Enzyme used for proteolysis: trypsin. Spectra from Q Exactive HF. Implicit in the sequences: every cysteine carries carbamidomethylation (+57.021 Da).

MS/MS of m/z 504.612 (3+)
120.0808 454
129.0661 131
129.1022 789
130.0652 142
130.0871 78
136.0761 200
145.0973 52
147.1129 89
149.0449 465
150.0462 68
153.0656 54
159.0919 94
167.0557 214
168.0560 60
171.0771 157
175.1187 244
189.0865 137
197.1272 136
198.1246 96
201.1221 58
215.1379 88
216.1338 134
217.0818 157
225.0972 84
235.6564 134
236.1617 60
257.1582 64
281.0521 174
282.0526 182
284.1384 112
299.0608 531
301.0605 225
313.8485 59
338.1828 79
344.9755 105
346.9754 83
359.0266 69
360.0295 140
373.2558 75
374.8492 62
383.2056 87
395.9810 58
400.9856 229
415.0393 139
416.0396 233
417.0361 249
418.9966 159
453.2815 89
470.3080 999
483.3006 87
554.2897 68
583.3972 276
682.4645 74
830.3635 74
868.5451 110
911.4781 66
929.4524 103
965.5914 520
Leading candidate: TDDSKPWVLPVVR
Probability: 99%
PTMs: none | Molecular formula: C69H110N18O20 | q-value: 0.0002 | Precursor neutral mass: 1510.814 Da
Peak labels: 470.3080 -> y4 | 965.5914 -> y8 | 583.3972 -> y5 | 175.1187 -> y1 | 217.0818 -> b2 | 189.0865 -> a2 | 235.6564 -> y4++ | 868.5451 -> y7 | 929.4524 -> b8 | 159.0919 -> imm(W) | 453.2815 -> y4-NH3 | 483.3006 -> y8++ | 383.2056 -> internal-PWV | 373.2558 -> y3 | 830.3635 -> b7 | 682.4645 -> y6 | 257.1582 -> y2-NH3